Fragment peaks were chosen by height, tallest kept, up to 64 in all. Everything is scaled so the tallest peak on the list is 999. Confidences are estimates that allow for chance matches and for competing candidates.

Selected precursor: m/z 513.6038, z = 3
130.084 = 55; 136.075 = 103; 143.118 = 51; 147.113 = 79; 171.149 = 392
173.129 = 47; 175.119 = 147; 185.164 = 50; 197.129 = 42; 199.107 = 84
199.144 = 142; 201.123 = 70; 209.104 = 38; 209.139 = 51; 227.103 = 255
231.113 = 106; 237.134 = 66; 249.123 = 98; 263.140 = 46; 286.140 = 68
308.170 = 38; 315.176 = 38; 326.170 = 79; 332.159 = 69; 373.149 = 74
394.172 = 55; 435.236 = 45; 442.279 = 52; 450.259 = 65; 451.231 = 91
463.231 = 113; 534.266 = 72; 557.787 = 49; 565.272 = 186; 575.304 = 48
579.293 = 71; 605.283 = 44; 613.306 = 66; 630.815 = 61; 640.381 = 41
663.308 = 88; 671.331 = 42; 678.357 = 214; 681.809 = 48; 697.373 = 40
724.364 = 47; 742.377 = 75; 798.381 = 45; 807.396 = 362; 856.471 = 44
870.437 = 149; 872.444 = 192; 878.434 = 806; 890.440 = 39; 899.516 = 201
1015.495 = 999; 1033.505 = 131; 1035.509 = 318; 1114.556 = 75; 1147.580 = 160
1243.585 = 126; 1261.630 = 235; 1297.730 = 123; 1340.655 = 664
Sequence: VVPEVHAELNFER
Probability correct: 99%
Could also be: n/a
Elemental formula: C69H107N19O21 | Backbone bonds with an ion: 9 of 12 | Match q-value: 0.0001
Identified fragments: 175.12 = y1+; 451.23 = y3+; 565.27 = y4+; 678.36 = y5+; 807.40 = y6+; 878.43 = y7+; 1015.50 = y8+; 1114.56 = y9+; 557.79 = y9++; 1340.66 = y11+; 199.14 = b2+; 613.31 = y10-H2O++; 171.15 = a2+; 197.13 = internal-VP; 199.11 = internal-PE-CO; 209.10 = internal-HA; 209.14 = internal-VH-CO; 227.10 = internal-PE; 237.13 = internal-VH; 308.17 = internal-VHA; 326.17 = internal-VPE; 463.23 = internal-PEVH; 534.27 = internal-PEVHA; 663.31 = internal-PEVHAE

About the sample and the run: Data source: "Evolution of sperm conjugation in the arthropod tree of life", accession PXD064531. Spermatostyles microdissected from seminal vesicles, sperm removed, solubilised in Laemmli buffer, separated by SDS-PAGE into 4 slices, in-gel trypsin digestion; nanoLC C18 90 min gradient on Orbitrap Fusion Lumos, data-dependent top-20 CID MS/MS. The sample: organism: Cuerna striata; material: spermatostyles (pooled from several males); extract: SDS-PAGE gel slice, in-gel tryptic digest; fraction: gel slice 3. The digest was prepared with trypsin. Instrument | Orbitrap Fusion Lumos.